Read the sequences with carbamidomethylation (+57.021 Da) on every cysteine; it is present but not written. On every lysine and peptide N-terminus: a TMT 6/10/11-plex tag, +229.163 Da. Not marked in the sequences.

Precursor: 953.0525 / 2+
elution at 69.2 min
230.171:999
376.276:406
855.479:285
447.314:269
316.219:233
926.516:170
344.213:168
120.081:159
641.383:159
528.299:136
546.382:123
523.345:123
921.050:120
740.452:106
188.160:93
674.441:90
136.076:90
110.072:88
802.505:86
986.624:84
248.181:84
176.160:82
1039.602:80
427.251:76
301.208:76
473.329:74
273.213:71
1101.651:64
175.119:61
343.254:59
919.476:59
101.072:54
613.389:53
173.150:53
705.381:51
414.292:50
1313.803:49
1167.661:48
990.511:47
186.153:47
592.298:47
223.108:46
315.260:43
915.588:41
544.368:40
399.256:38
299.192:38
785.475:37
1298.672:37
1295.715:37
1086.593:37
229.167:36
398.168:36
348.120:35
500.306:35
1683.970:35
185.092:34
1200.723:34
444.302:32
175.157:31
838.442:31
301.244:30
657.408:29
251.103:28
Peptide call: NM[+15.9949]TLVDAIQQVAK - 99%
Monoisotopic mass: 1904.0807 Da
Error: +5.1 ppm
Cleavages seen: 11 of 12
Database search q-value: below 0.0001
Source protein: Dual specificity phosphatase 29 (Dusp29, Q8BK84)
Residues: 166-178
Identified fragments: 101.072 is imm. Q | 230.171 is whole tag | 316.219 is a1 | 344.213 is b1 | 376.276 is y1 | 427.251 is b2-CH4SO | 447.314 is y2 | 528.299 is b3-CH4SO | 546.382 is y3 | 592.298 is b3 | 641.383 is b4-CH4SO | 657.408 is y10++ | 674.441 is y4 | 705.381 is b4 | 740.452 is b5-CH4SO | 785.475 is y5-NH3 | 802.505 is y5 | 855.479 is b6-CH4SO | 915.588 is y6 | 919.476 is b6 | 921.050 is precursor-CH4SO++ | 926.516 is b7-CH4SO | 986.624 is y7 | 990.511 is b7 | 1039.602 is b8-CH4SO | 1101.651 is y8 | 1167.661 is b9-CH4SO | 1200.723 is y9 | 1295.715 is b10-CH4SO | 1313.803 is y10

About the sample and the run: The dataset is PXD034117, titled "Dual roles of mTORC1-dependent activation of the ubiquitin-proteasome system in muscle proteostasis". Taxon: Mus musculus. The sample: material: skeletal muscle. enzyme=trypsin. Note that the instrument was Q Exactive HF.